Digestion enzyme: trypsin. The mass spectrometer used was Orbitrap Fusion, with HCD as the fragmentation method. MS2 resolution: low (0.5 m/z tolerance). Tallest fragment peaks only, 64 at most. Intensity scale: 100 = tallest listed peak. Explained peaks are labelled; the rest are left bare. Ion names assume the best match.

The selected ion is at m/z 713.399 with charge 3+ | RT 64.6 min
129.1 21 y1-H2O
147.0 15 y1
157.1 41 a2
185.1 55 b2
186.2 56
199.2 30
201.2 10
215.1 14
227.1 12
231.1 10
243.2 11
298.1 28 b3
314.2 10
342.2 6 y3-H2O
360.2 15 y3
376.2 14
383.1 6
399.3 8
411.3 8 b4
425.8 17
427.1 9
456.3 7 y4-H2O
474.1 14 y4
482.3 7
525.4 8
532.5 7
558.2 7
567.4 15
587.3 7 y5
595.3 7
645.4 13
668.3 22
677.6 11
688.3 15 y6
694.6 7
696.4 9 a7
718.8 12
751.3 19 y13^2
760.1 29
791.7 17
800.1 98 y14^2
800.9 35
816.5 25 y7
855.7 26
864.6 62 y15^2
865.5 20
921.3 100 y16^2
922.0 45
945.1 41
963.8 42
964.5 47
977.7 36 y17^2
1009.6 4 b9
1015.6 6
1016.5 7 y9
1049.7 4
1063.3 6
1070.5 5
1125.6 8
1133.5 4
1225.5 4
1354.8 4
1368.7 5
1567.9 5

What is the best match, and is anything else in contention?
ALIIEPSRELAEQTLNNVK (0.99)

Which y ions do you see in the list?
y1, y3, y4, y5, y6, y7, y9, y13, y14, y15, y16 and y17.

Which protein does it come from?
ATP-dependent RNA helicase DDX1 (ddx1, A2VD92), residues 289 to 307.

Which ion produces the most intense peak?
The annotation at m/z 921.3 is y16^2, which stands for the last 16 residues (IEPSRELAEQTLNNVK), charge 2+.

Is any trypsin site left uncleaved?
No cut occurred after R8, so the count is 1.